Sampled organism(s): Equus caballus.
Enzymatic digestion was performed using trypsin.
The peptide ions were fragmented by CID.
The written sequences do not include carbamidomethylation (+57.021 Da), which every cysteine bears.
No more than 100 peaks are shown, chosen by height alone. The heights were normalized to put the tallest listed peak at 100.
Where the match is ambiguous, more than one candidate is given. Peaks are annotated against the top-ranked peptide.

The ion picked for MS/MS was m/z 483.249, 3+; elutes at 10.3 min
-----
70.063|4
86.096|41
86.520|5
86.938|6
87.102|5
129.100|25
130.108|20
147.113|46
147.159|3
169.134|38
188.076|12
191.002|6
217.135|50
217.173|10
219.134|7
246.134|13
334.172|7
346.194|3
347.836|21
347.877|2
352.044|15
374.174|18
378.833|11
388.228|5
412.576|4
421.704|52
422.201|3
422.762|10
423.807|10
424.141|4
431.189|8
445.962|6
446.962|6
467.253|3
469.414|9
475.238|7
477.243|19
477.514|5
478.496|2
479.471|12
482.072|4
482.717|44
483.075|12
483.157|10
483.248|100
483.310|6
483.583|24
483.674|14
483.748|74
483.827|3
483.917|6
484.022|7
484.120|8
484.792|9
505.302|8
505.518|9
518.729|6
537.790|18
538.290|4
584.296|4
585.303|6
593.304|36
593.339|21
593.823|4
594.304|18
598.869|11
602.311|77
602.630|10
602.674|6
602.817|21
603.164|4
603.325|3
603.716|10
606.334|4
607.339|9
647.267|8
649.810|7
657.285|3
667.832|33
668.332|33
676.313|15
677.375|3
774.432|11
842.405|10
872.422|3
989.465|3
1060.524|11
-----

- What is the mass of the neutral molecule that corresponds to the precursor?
  Taking the proton mass 1.00728 off the m/z and then multiplying by 3 gives 1446.725 Da.

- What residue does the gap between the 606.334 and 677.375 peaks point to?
  Gap: 71.041 | Match: alanine (A) | Residue mass: 71.037

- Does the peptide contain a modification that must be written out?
  No modification to report.

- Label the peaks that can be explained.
  70.06 is Imm-P; 86.10 is Imm-L/I; 129.10 is y1-H2O; 147.11 is y1; 217.14 is a2; 374.17 is b3; 421.70 is b8^2; 431.19 is b4; 477.24 is precursor-H2O^3; 483.25 is precursor^3; 483.58 is precursor^3 M+1; 505.30 is y5; 537.79 is y11^2; 538.29 is y11^2 M+1; 593.30 is y12-H2O^2; 602.31 is y12^2; 602.82 is y12^2 M+1; 606.33 is y6; 657.29 is b6-NH3; 667.83 is y13^2; 668.33 is y13^2 M+1; 677.38 is y7; 774.43 is y8; 842.41 is b8; 872.42 is y9-NH3

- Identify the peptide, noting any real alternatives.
  LMEGKDPATTGVTK
Confidence in the match: very strong

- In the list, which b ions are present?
  b3, b4 and b8.

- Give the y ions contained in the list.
  y1, y5, y6, y7, y8, y11, y12 and y13.

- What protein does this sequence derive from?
  Tubulin polymerization promoting protein family member 2 (TPPP2, A0A9L0TT02), residues 97 to 110.